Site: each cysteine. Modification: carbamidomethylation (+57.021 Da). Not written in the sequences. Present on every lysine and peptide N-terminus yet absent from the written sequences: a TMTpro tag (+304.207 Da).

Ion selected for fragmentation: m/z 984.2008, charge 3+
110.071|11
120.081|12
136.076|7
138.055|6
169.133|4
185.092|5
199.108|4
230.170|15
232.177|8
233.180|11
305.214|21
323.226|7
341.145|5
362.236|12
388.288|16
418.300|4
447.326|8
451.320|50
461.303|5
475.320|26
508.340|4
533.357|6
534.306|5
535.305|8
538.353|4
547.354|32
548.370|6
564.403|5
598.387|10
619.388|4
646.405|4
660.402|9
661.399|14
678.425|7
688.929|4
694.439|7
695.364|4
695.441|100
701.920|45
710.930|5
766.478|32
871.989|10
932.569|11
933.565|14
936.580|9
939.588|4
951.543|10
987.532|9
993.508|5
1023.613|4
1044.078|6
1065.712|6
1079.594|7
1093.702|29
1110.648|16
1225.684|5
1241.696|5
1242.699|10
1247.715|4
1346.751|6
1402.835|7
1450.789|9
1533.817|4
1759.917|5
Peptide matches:
#1 GIWKPET[Phospho]PQDSSGLAPFK	very strong
Molecular formula: C114[13C]21H212N25[15N]6O39P; Calculated mass: 2949.5823 Da; Precursor error: -0.6 ppm; Matched intensity: 70%; Backbone bonds with an ion: 14 of 17; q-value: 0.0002; Order taken from the database: P5-E6, P8-Q9, G13-L14
Annotation: immonium F 120.081; tag ion 305.214; int(PQD) 341.145; b1 362.236; a2 447.326; y1 451.320; b2 475.320; b4-18^2 538.353; b4^2 547.354; y2 598.387; int(WK) 619.388; b6^2 660.402; b3 661.399; y3 695.441; b7-98^2 701.920; y4 766.478; b10-98^2 871.989; y6 936.580; prec-98^3 951.543; b13-98^2 987.532; y7 1023.613; b14-98^2 1044.078; a4 1065.712; b15-98^2 1079.594; b4 1093.702; y8 1110.648; y9 1225.684; b7-98 1402.835; y11 1450.789; y12-98 1533.817; y14-98 1759.917

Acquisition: Sample source (organism): Homo sapiens. Enzymatic digestion was performed using trypsin. Spectra were recorded on Orbitrap Exploris 480 using HCD fragmentation.